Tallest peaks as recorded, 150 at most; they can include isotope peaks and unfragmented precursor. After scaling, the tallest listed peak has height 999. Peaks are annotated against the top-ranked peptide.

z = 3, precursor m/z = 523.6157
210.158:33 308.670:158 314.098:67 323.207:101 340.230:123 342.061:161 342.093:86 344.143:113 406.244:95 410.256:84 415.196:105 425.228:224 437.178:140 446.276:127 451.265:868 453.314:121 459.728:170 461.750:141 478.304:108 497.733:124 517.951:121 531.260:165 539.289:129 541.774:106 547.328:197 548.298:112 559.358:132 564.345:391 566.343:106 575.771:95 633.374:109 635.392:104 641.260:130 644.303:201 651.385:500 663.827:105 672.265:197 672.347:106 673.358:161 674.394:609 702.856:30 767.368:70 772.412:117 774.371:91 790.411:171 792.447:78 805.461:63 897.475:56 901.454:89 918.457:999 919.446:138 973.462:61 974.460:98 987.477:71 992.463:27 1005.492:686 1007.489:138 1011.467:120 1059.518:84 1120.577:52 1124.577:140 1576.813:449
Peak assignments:
  323.207 b_3
  344.143 int. DDI
  415.196 int. DIW
  446.276 y_3
  451.265 b_4
  459.728 y_7++
  547.328 b_5-NH3
  559.358 y_4
  564.345 b_5
  633.374 b_6-H2O
  651.385 b_6
  663.827 y_11-NH3++
  672.347 y_11++
  674.394 y_5
  702.856 b_12-H2O++
  918.457 y_7
  987.477 y_8-H2O
  992.463 b_9-H2O
  1005.492 y_8
Best match: KPPQLSEDDIWLK (0.99)
Mods: none | Explained intensity: 51% | Cleavages seen: 8 of 12 | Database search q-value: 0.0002 | From protein: PALM2-AKAP2 fusion protein (PALM2AKAP2, Q9Y2D5) | Location: 195-207 | Species: Homo sapiens | Precursor neutral mass: 1567.825 Da | Order not shown by the fragments: K1-P2, E7-D8, W11-K13

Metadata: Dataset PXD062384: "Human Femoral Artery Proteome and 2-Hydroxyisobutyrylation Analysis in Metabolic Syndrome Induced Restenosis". The sample originates from Homo sapiens. The proteins were cleaved with trypsin. Analysis was carried out on timsTOF Pro. Multiply charged fragments may be listed at their singly charged m/z, since the data were charge-deconvoluted.